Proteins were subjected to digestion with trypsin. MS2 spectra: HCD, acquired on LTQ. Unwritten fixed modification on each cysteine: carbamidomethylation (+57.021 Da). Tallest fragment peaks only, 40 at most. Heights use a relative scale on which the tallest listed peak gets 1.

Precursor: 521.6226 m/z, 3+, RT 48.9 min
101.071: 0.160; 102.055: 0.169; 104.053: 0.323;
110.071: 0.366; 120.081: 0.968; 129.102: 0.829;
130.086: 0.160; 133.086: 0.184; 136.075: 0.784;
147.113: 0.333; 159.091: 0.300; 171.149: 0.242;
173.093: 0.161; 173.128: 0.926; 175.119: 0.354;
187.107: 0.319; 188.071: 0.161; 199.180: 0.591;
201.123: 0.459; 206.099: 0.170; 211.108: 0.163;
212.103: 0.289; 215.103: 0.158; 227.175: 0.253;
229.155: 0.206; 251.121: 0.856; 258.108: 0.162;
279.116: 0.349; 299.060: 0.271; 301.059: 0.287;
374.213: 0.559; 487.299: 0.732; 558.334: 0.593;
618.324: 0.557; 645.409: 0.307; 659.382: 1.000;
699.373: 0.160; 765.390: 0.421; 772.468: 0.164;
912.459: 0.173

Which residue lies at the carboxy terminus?
R, that is, arginine.

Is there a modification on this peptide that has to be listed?
The answer is no.

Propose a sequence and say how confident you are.
TVEQLGYITALAQR - secure

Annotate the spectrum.
659.382 (y6), 173.128 (a2), 136.075 (imm(Y)), 487.299 (y4), 558.334 (y5), 374.213 (y3), 201.123 (b2), 175.119 (y1), 102.055 (imm(E)), 772.468 (y7), 101.071 (imm(Q))

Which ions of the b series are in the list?
b2.

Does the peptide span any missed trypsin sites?
None present.